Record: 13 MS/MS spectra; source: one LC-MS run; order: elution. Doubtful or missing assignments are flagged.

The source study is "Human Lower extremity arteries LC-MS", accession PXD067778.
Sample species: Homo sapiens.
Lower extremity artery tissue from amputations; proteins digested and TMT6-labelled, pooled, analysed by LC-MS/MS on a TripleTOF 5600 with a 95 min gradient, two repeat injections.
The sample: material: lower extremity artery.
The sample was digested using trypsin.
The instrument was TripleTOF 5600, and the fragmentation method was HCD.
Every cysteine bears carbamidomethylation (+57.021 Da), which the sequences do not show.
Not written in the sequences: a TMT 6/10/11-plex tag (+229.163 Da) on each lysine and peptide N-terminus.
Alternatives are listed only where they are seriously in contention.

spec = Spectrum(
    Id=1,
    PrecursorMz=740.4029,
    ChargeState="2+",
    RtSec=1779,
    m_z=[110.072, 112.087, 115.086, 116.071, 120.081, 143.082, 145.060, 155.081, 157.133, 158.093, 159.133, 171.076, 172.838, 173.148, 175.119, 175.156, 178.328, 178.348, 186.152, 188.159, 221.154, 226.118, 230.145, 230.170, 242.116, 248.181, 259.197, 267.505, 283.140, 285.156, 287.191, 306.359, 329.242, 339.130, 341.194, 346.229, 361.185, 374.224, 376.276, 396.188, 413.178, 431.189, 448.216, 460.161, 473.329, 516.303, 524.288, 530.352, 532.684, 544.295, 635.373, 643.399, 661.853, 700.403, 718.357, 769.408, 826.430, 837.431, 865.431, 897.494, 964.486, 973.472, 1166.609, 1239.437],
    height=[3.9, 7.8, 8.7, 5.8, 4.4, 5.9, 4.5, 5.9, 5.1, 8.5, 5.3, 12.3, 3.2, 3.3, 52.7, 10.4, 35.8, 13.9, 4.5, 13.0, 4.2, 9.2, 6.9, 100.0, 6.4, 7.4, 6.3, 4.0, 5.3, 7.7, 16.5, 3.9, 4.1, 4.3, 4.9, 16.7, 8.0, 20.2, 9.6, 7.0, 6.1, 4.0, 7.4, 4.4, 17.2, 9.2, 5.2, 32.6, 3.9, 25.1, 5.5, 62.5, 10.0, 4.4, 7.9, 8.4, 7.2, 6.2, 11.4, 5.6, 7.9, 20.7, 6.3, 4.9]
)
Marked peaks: 175.12 [y1] | 287.19 [b1] | 718.36 [b5] | 865.43 [b6] | 964.49 [b7] | 158.09 [y1-NH3] | 259.20 [a1] | 837.43 [a6] | 112.09 [R-NH3 immonium] | 120.08 [F immonium] | 230.17 [intact tag]
Candidates, best first:
1) GNETSFVPSRR as its M+1 isotope [99%]
Modified residues: only the fixed ones; Theoretical neutral mass: 1477.7840 Da

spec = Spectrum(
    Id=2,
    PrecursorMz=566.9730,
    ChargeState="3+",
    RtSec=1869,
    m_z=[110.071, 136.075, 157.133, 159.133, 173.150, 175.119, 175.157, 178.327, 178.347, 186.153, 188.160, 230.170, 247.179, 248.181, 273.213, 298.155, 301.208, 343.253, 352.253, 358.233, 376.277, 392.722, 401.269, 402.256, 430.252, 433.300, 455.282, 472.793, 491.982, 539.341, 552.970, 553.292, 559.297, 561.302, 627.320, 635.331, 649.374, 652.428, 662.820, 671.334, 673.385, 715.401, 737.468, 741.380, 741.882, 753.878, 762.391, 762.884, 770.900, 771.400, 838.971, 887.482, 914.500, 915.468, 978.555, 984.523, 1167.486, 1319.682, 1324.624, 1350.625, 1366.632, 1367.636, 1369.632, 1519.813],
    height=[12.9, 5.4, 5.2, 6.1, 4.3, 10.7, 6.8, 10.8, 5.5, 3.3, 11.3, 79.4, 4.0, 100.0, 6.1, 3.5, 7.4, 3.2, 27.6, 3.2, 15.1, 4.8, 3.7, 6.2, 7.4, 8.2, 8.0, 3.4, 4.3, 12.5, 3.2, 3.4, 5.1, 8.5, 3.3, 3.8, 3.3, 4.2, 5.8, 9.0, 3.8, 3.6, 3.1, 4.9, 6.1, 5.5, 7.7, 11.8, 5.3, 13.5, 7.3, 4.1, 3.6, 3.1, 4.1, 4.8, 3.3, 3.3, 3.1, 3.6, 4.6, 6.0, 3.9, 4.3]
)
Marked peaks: 376.28 [y1] | 433.30 [y2] | 392.72 [y5 2+] | 984.52 [y7] | 635.33 [y9 2+] | 301.21 [b1] | 430.25 [b2] | 559.30 [b3] | 715.40 [b4] | 915.47 [b6] | 273.21 [a1] | 402.26 [a2] | 887.48 [a6] | 561.30 [precursor-NH3 3+] | 230.17 [intact tag]
Candidates, best first:
1) AEERAELSEGK, carrying a sodium ion in place of a proton (+21.982 Da) at an undetermined site [40%]

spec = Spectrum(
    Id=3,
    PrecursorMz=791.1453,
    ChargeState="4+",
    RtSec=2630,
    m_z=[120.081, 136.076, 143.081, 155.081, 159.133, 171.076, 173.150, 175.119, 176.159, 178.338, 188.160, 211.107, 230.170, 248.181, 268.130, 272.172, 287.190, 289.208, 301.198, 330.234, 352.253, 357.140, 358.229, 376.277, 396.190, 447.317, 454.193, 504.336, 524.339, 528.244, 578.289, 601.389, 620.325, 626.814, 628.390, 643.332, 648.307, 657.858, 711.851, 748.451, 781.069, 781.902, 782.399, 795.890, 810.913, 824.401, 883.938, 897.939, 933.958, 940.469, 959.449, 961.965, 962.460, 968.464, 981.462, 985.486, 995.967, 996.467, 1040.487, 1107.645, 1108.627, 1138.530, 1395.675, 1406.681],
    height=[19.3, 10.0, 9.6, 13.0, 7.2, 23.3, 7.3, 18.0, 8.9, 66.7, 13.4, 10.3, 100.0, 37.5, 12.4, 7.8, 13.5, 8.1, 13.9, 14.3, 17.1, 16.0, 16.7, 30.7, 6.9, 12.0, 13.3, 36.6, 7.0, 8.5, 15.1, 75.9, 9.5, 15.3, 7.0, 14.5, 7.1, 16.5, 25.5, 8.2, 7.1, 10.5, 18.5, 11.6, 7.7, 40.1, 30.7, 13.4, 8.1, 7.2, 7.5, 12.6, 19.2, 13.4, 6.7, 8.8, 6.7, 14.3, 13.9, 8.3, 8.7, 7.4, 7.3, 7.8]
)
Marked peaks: 376.28 [y1] | 447.32 [y2] | 504.34 [y3] | 601.39 [y4] | 301.20 [y4 2+] | 620.33 [y11 2+] | 287.19 [b1] | 358.23 [b2] | 643.33 [b5] | 985.49 [b8] | 578.29 [b10 2+] | 626.81 [b11 2+] | 711.85 [b13 2+] | 795.89 [b15 2+] | 824.40 [b16 2+] | 897.94 [b17 2+] | 961.97 [b19 2+] | 782.40 [b6-NH3] | 968.46 [b8-NH3] | 1138.53 [b10-NH3] | 330.23 [a2] | 143.08 [internal-P(ox)G-CO] | 155.08 [internal-GP] | 171.08 [internal-P(ox)G] | 211.11 [internal-PP(ox)] | 268.13 [internal-P(ox)GP] | 357.14 [internal-AP(ox)GD] | 396.19 [internal-P(ox)GPAG] | 454.19 [internal-PP(ox)GAD] | 120.08 [F immonium] | 230.17 [intact tag] | 962.46 [b19 2+ isotope]
Candidates, best first:
1) GAP(ox)GDRGEP(ox)GPP(ox)GPAGFAGPP(ox)GADGQPGAK [70%]

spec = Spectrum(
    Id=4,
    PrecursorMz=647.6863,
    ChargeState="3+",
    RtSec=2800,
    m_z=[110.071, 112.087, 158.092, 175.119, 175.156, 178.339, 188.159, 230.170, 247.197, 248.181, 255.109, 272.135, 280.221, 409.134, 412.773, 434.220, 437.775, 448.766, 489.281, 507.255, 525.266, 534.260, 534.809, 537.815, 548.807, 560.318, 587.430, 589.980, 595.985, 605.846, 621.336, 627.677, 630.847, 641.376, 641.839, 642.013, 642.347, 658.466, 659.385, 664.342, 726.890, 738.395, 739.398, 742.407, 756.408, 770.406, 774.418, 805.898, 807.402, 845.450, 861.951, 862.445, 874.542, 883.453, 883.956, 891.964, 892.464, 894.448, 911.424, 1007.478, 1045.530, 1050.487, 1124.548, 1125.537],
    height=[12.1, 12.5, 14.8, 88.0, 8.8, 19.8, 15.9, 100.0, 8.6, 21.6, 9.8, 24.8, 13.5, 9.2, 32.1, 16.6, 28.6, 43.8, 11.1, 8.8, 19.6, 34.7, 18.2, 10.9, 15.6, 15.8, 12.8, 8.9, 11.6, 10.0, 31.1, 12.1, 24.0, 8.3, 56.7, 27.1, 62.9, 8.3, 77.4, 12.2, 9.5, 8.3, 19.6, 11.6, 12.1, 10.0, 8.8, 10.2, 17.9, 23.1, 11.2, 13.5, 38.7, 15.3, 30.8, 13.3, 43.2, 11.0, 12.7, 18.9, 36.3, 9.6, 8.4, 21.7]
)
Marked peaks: 175.12 [y1] | 489.28 [y4] | 560.32 [y5] | 659.39 [y6] | 774.42 [y7] | 845.45 [y8] | 1045.53 [y10] | 587.43 [b1] | 658.47 [b2] | 448.77 [b4 2+] | 548.81 [b6 2+] | 641.84 [b8 2+] | 726.89 [b10 2+] | 770.41 [b11 2+] | 158.09 [y1-NH3] | 272.14 [y2-NH3] | 641.38 [y6-H2O] | 756.41 [y7-H2O] | 642.01 [precursor-NH3 3+] | 409.13 [internal-D(na)AEA] | 112.09 [R-NH3 immonium] | 230.17 [intact tag] | 642.35 [b8 2+ isotope]
Candidates, best first:
1) KATDAEADVASLNR and a sodium ion in place of a proton (+21.982 Da), position not fixed by the fragments [90%]

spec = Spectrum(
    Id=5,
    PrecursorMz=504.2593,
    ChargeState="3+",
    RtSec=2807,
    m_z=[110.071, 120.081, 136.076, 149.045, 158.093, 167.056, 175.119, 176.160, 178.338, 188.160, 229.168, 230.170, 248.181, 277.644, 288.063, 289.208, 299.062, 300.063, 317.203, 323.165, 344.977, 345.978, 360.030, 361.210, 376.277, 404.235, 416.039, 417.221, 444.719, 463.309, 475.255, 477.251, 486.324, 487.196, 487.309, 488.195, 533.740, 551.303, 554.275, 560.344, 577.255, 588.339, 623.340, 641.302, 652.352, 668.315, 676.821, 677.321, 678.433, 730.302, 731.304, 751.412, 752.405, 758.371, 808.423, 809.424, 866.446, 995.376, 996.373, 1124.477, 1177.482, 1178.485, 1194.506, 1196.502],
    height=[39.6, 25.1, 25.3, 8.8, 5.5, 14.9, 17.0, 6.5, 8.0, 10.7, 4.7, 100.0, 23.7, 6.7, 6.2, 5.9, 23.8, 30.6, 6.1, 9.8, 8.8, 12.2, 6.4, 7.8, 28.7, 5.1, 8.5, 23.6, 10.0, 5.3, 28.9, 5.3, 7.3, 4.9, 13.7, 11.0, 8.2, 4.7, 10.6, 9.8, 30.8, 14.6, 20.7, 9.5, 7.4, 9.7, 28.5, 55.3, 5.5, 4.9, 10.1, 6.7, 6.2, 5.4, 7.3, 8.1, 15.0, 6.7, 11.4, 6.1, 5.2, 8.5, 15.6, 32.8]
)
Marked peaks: 376.28 [y1] | 463.31 [y2] | 623.34 [y3] | 554.28 [y7 2+] | 317.20 [b1] | 404.24 [b2] | 551.30 [b3] | 652.35 [b4] | 289.21 [a1] | 120.08 [F immonium] | 230.17 [intact tag]
Candidates, best first:
1) SSFTVDCSK and a sodium ion in place of a proton (+21.982 Da), position not fixed by the fragments [40%]

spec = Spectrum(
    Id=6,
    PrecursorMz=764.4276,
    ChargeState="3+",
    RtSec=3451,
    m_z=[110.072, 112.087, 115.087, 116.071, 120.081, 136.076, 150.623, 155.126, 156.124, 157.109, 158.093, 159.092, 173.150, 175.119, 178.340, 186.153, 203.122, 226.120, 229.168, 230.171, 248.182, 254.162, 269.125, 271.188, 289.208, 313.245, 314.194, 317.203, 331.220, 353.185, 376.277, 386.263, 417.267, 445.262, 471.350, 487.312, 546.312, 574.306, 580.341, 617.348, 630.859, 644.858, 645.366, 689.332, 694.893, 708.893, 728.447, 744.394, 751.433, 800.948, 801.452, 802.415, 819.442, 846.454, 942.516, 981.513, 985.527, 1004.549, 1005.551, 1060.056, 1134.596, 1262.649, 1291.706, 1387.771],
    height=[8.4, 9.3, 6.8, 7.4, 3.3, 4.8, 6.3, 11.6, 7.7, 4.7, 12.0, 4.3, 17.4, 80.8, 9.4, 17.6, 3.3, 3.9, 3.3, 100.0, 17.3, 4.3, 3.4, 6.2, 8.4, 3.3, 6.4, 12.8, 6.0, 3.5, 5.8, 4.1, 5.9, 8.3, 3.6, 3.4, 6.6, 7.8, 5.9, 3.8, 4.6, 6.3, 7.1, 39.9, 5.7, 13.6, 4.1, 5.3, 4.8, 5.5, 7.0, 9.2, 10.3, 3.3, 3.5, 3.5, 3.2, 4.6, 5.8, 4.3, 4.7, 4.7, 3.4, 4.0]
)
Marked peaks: 175.12 [y1] | 331.22 [y2] | 317.20 [b1] | 445.26 [b2] | 574.31 [b3] | 689.33 [b4] | 802.42 [b5] | 580.34 [b6 2+] | 644.86 [b7 2+] | 708.89 [b8 2+] | 800.95 [b10 2+] | 157.11 [y1-H2O] | 158.09 [y1-NH3] | 314.19 [y2-NH3] | 985.53 [y8-NH3] | 289.21 [a1] | 417.27 [a2] | 546.31 [a3] | 728.45 [internal-LKEQ] | 112.09 [R-NH3 immonium] | 230.17 [intact tag] | 645.37 [b7 2+ isotope] | 801.45 [b10 2+ isotope]
Candidates, best first:
1) SQEDLKEQLAMVERR as its M+1 isotope [99%]
Modified residues: only the fixed ones; Theoretical neutral mass: 2289.2517 Da

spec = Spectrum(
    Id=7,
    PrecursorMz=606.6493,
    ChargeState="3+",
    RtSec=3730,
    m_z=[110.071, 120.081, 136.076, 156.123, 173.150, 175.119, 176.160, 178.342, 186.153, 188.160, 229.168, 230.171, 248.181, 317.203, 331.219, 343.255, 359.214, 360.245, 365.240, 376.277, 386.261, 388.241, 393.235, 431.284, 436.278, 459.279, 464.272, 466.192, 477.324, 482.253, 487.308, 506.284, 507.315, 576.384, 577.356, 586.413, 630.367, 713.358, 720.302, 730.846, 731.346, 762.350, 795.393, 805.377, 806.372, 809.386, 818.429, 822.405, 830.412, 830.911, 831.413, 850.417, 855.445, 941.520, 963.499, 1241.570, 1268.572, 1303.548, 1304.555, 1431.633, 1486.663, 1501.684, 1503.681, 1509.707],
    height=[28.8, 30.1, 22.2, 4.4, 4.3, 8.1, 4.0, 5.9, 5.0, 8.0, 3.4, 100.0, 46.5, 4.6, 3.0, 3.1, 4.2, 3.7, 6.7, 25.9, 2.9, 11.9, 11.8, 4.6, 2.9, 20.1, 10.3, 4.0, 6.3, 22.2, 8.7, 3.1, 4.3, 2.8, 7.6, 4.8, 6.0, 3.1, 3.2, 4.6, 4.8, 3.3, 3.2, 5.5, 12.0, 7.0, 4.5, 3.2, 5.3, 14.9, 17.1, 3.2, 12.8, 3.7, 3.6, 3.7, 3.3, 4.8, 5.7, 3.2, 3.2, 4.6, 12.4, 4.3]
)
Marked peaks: 376.28 [y1] | 477.32 [y2] | 963.50 [y6] | 482.25 [y6 2+] | 713.36 [y10 2+] | 393.24 [b1] | 464.27 [b2] | 577.36 [b3] | 855.45 [b5] | 365.24 [a1] | 436.28 [a2] | 136.08 [Y immonium] | 230.17 [intact tag]
Candidates, best first:
1) YALYDATYETK, carrying a sodium ion in place of a proton (+21.982 Da) at an undetermined site [90%]

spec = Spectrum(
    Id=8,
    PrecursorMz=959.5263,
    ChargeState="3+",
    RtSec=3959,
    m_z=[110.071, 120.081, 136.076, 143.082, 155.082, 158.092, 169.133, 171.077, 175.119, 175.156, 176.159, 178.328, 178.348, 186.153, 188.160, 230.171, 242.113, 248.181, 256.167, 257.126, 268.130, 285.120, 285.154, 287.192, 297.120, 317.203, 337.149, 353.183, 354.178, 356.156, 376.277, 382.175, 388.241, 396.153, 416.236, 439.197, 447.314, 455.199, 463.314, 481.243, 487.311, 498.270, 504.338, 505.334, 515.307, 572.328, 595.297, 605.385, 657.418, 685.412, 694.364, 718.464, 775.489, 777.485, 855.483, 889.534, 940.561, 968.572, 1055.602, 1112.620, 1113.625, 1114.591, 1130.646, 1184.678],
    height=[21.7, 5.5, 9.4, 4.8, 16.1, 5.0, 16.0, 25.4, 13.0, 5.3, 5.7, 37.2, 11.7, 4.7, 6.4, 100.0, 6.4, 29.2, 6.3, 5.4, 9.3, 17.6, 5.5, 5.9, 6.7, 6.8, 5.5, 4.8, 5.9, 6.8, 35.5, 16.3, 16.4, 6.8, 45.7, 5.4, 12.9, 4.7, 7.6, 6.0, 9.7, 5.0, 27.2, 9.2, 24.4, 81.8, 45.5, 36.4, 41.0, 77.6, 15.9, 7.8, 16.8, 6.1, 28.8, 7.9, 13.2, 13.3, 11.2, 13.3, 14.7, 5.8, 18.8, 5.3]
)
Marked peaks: 376.28 [y1] | 447.31 [y2] | 504.34 [y3] | 605.39 [y4] | 718.46 [y5] | 775.49 [y6] | 889.53 [y7] | 1130.65 [y10] | 287.19 [b1] | 416.24 [b2] | 515.31 [b3] | 572.33 [b4] | 685.41 [b5] | 855.48 [b7] | 968.57 [b8] | 1055.60 [b9] | 1112.62 [b10] | 1113.63 [y10-NH3] | 388.24 [a2] | 487.31 [a3] | 657.42 [a5] | 143.08 [internal-P(ox)G-CO] | 155.08 [internal-GP] | 171.08 [internal-P(ox)G] | 242.11 [internal-SGP] | 268.13 [internal-GPP(ox)] | 285.12 [internal-P(ox)GN] | 356.16 [internal-NP(ox)GA] | 382.18 [internal-PP(ox)GN] | 230.17 [intact tag]
Candidates, best first:
1) GEVGLP(ox)GLSGPVGPP(ox)GNP(ox)GANGLTGAK [65%]

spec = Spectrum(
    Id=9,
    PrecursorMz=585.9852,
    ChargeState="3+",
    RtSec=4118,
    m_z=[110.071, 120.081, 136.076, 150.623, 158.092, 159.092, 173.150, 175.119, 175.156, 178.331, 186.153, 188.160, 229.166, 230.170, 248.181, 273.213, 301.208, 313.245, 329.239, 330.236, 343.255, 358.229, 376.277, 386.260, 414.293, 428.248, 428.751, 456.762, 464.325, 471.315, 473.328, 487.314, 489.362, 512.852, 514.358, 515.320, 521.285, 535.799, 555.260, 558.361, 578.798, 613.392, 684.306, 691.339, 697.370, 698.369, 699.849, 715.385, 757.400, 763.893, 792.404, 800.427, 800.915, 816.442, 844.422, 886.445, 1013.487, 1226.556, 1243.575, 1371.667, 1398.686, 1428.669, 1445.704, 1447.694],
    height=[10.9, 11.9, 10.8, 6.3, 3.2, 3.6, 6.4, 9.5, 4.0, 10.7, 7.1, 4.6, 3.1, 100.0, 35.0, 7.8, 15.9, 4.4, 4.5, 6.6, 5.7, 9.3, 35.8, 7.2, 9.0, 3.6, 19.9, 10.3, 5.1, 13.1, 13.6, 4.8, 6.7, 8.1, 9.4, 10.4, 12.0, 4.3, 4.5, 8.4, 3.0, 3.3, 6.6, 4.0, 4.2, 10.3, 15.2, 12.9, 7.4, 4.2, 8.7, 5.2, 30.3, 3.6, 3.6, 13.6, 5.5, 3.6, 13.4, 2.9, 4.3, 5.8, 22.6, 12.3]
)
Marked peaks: no ion series assigned
Candidates, best first: unassigned

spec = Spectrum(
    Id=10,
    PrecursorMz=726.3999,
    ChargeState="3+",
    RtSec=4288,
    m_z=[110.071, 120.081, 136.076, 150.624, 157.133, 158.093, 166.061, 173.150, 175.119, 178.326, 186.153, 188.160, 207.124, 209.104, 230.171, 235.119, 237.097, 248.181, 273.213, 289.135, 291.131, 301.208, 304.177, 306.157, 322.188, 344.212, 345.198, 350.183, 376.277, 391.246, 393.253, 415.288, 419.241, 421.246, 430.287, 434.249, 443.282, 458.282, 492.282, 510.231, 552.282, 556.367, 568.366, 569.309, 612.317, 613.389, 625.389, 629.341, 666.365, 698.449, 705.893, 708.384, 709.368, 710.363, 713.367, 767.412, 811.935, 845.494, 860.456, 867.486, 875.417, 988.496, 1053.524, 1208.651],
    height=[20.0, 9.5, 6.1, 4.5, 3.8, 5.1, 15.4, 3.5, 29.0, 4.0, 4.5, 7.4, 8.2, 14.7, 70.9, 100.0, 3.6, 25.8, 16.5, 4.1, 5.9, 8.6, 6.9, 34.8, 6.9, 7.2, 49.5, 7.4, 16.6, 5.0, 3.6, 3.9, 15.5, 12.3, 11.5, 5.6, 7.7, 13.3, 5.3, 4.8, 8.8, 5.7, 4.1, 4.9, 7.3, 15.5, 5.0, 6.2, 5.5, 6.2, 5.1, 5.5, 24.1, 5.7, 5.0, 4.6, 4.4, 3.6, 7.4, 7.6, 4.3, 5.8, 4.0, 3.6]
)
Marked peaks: 376.28 [y1] | 845.49 [y5] | 705.89 [y10 2+] | 811.94 [y12 2+] | 860.46 [y13 2+] | 345.20 [b1] | 458.28 [b2] | 767.41 [b5] | 430.29 [a2] | 230.17 [intact tag]
Candidates, best first:
1) DLPPDTTLLDLQNNK with a sodium ion in place of a proton (+21.982 Da) (unlocalised) [40%]

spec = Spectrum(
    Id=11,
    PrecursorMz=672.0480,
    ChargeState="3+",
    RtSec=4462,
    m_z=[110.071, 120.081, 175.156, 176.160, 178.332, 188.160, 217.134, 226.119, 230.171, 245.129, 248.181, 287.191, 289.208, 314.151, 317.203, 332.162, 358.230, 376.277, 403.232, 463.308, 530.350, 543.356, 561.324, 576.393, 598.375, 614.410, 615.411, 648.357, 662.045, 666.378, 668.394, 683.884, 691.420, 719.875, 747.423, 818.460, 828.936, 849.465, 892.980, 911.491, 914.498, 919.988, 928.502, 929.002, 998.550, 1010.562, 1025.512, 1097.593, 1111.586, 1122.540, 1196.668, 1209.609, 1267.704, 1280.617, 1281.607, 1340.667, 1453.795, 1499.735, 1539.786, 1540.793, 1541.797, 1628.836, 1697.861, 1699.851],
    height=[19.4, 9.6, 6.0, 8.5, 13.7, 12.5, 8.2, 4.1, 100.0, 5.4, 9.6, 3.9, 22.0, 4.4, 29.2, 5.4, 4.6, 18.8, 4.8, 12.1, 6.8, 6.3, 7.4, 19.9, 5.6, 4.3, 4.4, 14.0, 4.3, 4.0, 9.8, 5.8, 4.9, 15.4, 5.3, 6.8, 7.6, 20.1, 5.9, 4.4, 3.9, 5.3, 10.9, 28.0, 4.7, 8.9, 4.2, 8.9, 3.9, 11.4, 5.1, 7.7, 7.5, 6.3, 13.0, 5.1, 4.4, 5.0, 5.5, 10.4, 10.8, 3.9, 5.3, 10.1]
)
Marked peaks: 376.28 [y1] | 463.31 [y2] | 576.39 [y3] | 1010.56 [y7] | 1097.59 [y8] | 1196.67 [y9] | 1267.70 [y10] | 683.88 [y11 2+] | 1453.80 [y12] | 849.47 [y14 2+] | 317.20 [b1] | 561.32 [b3] | 648.36 [b4] | 747.42 [b5] | 818.46 [b6] | 289.21 [a1] | 666.38 [precursor-NH3 3+] | 314.15 [internal-PFS-H2O] | 332.16 [internal-PFS] | 120.08 [F immonium] | 230.17 [intact tag]
Candidates, best first:
1) SPFSVAVSPSLDLSK + a sodium ion in place of a proton (+21.982 Da) (site open) [90%]

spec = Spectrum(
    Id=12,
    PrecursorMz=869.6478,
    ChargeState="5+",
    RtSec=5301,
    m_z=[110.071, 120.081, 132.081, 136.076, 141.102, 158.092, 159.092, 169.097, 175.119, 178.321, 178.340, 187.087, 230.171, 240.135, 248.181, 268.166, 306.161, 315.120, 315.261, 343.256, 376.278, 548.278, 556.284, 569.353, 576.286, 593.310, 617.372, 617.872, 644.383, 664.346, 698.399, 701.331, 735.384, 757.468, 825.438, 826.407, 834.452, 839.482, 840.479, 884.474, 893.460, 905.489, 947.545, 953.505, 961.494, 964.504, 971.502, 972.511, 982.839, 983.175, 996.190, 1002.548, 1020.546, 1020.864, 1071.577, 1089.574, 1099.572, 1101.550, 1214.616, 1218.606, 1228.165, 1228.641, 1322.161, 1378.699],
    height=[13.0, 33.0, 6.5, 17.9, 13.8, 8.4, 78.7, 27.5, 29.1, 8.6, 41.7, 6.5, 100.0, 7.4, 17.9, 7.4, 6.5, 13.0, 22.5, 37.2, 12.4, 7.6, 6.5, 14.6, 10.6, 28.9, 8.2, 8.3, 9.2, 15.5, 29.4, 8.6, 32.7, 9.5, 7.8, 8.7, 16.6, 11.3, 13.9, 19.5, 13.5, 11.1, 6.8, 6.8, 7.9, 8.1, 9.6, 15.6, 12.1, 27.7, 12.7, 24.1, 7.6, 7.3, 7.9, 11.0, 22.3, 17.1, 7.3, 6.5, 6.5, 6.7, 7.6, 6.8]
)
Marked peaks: 175.12 [y1] | 593.31 [y5] | 664.35 [y6] | 735.38 [y7] | 834.45 [y8] | 905.49 [y9] | 1002.55 [y10] | 1089.57 [y11] | 982.84 [y29 3+] | 1020.55 [y30 3+] | 343.26 [b1] | 569.35 [b3] | 698.40 [b4] | 884.47 [b5] | 971.50 [b6] | 1099.57 [b7] | 158.09 [y1-NH3] | 576.29 [y5-NH3] | 1071.58 [y11-H2O] | 893.46 [y18-NH3 2+] | 1228.17 [y24-NH3 2+] | 953.51 [b6-H2O] | 1214.62 [b19-NH3 2+] | 315.26 [a1] | 141.10 [internal-PA-CO] | 169.10 [internal-PA] | 240.14 [internal-PAA] | 268.17 [internal-PAV] | 136.08 [Y immonium] | 159.09 [W immonium] | 230.17 [intact tag] | 983.18 [y29 3+ isotope]
Candidates, best first:
1) LPEEWSQWLGGSSWPGYVRPLPPAAIESPAVAAPAYSR with a sodium ion in place of a proton (+21.982 Da) (unlocalised) [40%]

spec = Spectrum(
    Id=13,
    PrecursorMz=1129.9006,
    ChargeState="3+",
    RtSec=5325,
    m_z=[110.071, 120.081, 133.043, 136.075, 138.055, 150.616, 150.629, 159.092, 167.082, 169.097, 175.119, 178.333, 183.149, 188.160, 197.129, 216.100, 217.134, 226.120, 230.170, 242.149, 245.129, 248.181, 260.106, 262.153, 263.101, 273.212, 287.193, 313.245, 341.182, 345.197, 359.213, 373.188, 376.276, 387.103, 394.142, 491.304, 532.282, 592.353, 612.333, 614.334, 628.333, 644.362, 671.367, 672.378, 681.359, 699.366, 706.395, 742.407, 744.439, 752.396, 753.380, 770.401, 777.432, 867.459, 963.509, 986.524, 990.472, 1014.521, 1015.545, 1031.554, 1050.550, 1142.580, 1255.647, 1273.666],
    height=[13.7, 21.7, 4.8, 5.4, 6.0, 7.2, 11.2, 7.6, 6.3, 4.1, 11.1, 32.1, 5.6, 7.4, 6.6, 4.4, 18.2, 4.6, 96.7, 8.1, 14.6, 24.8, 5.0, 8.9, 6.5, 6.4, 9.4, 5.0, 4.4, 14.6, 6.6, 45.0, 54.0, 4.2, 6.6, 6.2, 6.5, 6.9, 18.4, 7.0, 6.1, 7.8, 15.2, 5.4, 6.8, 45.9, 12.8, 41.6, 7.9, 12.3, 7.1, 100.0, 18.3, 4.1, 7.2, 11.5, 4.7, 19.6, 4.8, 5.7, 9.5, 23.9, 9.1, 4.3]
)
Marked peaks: 376.28 [y1] | 491.30 [y2] | 592.35 [y3] | 706.40 [y4] | 777.43 [y5] | 963.51 [y6] | 1050.55 [y7] | 287.19 [b1] | 612.33 [b5] | 699.37 [b6] | 770.40 [b7] | 867.46 [b8] | 1014.52 [b9] | 1142.58 [b10] | 681.36 [b6-H2O] | 752.40 [b7-H2O] | 753.38 [b7-NH3] | 671.37 [a6] | 742.41 [a7] | 986.52 [a9] | 169.10 [internal-AP] | 216.10 [internal-NT] | 217.13 [internal-PF-CO] | 242.15 [internal-QL] | 245.13 [internal-PF] | 260.11 [internal-QM] | 263.10 [internal-FD] | 373.19 [internal-PFQ] | 394.14 [internal-MFD] | 614.33 [internal-PFQLQ] | 120.08 [F immonium] | 133.04 [C(cam) immonium] | 159.09 [W immonium] | 230.17 [intact tag]
Candidates, best first:
1) GPGGNSAPFQLQMFDIVCSTSWANTDK as its M+1 isotope [90%]
Modified residues: only the fixed ones; Theoretical neutral mass: 3385.6477 Da